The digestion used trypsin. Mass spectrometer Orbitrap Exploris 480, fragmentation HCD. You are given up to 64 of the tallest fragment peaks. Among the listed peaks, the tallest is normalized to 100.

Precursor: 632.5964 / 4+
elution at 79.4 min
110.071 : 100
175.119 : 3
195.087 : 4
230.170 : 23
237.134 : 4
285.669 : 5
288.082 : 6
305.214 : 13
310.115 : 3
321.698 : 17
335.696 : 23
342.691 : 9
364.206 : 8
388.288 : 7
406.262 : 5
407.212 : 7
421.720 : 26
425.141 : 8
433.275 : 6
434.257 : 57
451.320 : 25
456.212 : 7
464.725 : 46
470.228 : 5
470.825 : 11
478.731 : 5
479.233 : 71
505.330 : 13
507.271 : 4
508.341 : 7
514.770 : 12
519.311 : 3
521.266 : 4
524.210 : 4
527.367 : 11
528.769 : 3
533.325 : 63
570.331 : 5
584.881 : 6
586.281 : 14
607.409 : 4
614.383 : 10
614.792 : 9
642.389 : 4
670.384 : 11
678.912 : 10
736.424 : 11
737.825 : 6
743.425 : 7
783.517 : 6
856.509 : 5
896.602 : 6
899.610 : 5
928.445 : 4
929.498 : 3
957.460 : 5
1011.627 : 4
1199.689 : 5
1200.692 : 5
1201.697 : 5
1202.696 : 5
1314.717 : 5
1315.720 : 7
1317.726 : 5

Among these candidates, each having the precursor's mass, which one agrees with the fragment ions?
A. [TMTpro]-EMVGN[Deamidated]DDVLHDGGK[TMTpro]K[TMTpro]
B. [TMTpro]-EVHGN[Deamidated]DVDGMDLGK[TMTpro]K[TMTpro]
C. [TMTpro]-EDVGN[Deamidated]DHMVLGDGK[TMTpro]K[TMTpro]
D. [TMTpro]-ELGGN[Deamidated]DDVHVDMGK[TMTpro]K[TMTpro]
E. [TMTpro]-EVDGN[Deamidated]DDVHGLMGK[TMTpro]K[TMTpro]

[TMTpro]-EVHGN[Deamidated]DVDGMDLGK[TMTpro]K[TMTpro], choice B.

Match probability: 0.98
Marked peaks:
ion	m/z
imm(H)	110.071
b6²⁺	479.233
b2	533.325
b1	434.257
b5²⁺	421.720
y1	451.320
b3²⁺	335.696
b8²⁺	586.281
tag ion	305.214
a2	505.330
y8²⁺	736.424
b3	670.384
y4²⁺	527.367
y3²⁺	470.825
y7²⁺	678.912
b9²⁺	614.792
b4²⁺	364.206
int(HGN[Deamidated]D)	425.141
int(GN[Deamidated]D)	288.082
y5²⁺	584.881
b11²⁺	737.825
b6-H2O²⁺	470.228
a1	406.262
b6	957.460
a3	642.389
int(VH)	237.134
int(HG)	195.087
y12²⁺	929.498
b7²⁺	528.769
int(HGN[Deamidated])	310.115